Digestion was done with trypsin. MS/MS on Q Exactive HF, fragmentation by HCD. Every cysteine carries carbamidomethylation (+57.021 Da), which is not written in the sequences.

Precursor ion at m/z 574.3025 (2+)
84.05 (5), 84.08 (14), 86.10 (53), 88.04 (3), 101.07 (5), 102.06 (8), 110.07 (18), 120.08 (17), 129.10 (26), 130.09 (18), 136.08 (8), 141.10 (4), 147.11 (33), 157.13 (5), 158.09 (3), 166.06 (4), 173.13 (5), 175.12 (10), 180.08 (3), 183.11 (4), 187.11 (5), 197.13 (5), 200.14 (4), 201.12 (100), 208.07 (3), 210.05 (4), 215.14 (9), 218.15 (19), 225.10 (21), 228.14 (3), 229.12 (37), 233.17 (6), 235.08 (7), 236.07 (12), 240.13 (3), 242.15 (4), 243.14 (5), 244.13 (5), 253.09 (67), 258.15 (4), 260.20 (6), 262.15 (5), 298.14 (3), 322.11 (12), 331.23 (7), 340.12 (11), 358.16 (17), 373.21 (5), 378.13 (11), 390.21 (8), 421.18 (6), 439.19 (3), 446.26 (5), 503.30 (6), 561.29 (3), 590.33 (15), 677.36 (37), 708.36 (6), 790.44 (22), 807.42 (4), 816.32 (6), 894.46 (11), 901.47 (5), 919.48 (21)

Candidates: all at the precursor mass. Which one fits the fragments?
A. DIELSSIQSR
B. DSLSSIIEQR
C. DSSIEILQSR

It's A: DIELSSIQSR. Count of matched b and y ions: 10 for A, 2 for B and 5 for C.

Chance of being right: 0.99
Explained peaks:
imm. E-H2O: 84.05
imm. L/I: 86.10
a(1): 88.04
imm. Q: 101.07
imm. E: 102.06
y(1)-NH3: 158.09
y(1): 175.12
a(2): 201.12
IE-CO internal: 215.14
b(2): 229.12
IQ internal: 242.15
IE internal: 243.14
y(2): 262.15
b(3): 358.16
y(3): 390.21
y(4): 503.30
y(5): 590.33
y(6): 677.36
y(7): 790.44
y(8)-H2O: 901.47
y(8): 919.48